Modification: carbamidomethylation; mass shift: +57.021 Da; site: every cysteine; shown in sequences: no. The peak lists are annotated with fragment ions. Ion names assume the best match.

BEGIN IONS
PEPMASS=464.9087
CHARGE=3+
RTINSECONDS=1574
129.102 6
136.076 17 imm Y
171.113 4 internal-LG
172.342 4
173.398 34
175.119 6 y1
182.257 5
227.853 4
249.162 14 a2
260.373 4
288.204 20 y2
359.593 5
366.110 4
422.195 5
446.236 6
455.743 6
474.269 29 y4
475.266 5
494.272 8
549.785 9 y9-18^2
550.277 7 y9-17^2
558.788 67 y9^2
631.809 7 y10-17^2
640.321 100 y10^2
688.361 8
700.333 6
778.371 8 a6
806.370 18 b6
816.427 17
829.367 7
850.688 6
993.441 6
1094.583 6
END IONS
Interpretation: LYERDELGEIR (0.99)
Elemental formula: C60H97N17O21 | Calculated monoisotopic mass: 1391.7045 Da | Precursor mass error: -0.2 ppm | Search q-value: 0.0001 | Protein match: Calcineurin-like phosphoesterase (FEAC_19880, A0A0D8FSK5) | Protein positions: 250-260 | Protein's organism: Ferrimicrobium acidiphilum | Residues the ladder does not order: E3-E6, G8-E9

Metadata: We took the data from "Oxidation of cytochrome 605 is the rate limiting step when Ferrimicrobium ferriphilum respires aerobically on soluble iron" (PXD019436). Species: Ferrimicrobium acidiphilum DSM 19497. The sample: run type: fraction series; strain: DSM 19497; material: cells; fraction: basic reverse phase fraction 05. Proteolytic enzyme: trypsin. These are HCD spectra acquired on Orbitrap Fusion.